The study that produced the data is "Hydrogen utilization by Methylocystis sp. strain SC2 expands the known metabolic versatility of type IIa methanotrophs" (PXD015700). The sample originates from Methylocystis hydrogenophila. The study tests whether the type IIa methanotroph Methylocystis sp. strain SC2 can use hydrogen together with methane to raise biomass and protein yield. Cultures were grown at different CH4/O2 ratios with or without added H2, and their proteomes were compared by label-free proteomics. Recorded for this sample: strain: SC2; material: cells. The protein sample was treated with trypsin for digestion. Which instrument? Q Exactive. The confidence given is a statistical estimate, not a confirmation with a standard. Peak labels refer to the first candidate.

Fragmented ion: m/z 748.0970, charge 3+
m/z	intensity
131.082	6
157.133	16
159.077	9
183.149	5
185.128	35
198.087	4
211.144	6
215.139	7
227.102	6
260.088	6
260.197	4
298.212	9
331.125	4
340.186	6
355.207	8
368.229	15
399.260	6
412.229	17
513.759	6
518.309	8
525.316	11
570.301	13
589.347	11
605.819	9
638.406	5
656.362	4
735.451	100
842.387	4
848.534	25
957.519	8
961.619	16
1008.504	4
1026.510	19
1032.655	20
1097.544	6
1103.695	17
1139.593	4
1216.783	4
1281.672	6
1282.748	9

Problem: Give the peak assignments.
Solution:
  355.207 y3
  412.229 y4
  525.316 y5
  735.451 y7
  368.229 y7^2+
  848.534 y8
  961.619 y9
  1032.655 y10
  1103.695 y11
  1216.783 y12
  185.128 b2
  298.212 b3
  399.260 b4
  656.362 b7
  1026.510 b11
  1139.593 b12
  1281.672 b14
  1008.504 b11-H2O
  157.133 a2
  131.082 int(TG-CO)
  159.077 int(TG)
  183.149 int(LP-CO)
  211.144 int(LP)
  215.139 int(LT)
  227.102 int(PE)
  340.186 int(PEL)
  518.309 int(PLIGH)
  589.347 int(PLIGHA)

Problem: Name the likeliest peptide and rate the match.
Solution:
#1 LALTGAESGPELAALLPLIGHAK - high

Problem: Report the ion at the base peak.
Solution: Identity of m/z 735.451: y7 - the last 7 residues (PLIGHAK), charge 1+.

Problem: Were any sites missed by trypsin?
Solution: Zero missed sites.